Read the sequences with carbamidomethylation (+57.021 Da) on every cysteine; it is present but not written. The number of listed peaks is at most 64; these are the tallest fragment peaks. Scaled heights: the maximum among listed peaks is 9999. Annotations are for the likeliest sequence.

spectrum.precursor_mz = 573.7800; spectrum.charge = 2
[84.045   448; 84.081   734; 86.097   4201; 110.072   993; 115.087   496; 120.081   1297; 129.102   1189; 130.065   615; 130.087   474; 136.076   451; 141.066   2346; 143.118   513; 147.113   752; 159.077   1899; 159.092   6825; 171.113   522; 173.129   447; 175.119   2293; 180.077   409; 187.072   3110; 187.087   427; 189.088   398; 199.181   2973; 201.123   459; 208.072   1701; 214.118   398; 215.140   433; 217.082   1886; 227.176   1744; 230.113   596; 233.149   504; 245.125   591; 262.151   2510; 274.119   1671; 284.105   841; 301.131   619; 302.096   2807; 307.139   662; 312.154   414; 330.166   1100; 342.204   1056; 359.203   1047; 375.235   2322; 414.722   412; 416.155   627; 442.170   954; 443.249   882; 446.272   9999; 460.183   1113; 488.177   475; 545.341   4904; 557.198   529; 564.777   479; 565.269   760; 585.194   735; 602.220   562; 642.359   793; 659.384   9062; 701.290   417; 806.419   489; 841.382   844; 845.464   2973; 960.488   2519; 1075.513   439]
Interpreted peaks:
mz,ion
175.119,y1
262.151,y2
375.235,y3
446.272,y4
545.341,y5
659.384,y6
845.464,y7
960.488,y8
1075.513,y9
187.072,b2
302.096,b3
488.177,b4
602.220,b5
701.290,b6
245.125,y2-NH3
642.359,y6-NH3
414.722,y7-NH3++
585.194,b5-NH3
159.077,a2
460.183,a4
564.777,prec-H2O++
565.269,prec-NH3++
143.118,internal VA-CO
171.113,internal VA
173.129,internal LS-CO
201.123,internal LS
214.118,internal NV
301.131,internal WN
416.155,internal DWN
86.097,immonium L/I
159.092,immonium W
Top hit: ADDWNVALSR
Match confidence: 0.99
Modified residues: none
Molecular formula: C49H75N15O17
Precursor error: -0.9 ppm
Bond coverage: 9 of 9
Stretches of unproven order: none

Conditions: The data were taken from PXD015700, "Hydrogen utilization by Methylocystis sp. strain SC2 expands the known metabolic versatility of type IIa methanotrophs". Sample origin: Methylocystis hydrogenophila. Conditions of this sample: strain: SC2; material: cells. Cleaved with trypsin. Spectrometer: Q Exactive.